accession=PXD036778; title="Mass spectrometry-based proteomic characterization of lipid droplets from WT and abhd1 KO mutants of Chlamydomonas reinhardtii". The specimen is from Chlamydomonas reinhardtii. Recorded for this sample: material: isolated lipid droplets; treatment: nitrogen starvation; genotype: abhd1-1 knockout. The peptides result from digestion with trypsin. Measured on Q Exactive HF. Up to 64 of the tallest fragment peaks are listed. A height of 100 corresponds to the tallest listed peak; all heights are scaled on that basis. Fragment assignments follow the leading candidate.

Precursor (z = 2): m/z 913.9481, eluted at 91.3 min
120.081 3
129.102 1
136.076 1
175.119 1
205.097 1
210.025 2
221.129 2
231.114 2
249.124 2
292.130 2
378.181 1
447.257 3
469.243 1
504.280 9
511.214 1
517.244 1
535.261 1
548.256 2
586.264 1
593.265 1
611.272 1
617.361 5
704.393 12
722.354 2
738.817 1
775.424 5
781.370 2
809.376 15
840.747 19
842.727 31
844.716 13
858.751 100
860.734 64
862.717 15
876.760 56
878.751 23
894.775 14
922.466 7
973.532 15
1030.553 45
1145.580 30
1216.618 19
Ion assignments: [(447.257, "y(4)"), (504.280, "y(5)"), (617.361, "y(6)"), (704.393, "y(7)"), (775.424, "y(8)"), (973.532, "y(10)"), (1030.553, "y(11)"), (1145.580, "y(12)"), (1216.618, "y(13)"), (249.124, "b(2)"), (129.102, "y(1)-H2O"), (231.114, "b(2)-H2O"), (378.181, "b(3)-H2O"), (221.129, "a(2)"), (292.130, "internal FGS"), (120.081, "immonium F")]
Candidate: FTFGSAADGPTASLGSNVK
Match confidence: 99%
Could also be: -
Modified residues: none
Calculated monoisotopic mass: 1825.8846 Da
Share of listed intensity explained: 29%
Cleavages seen: 10 of 18
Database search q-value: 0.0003
Protein: Mitochondrial NADH:ubiquinone oxidoreductase 19 kDa subunit (CHLRE_09g416150v5, Q6QAY3)
Organism: Chlamydomonas reinhardtii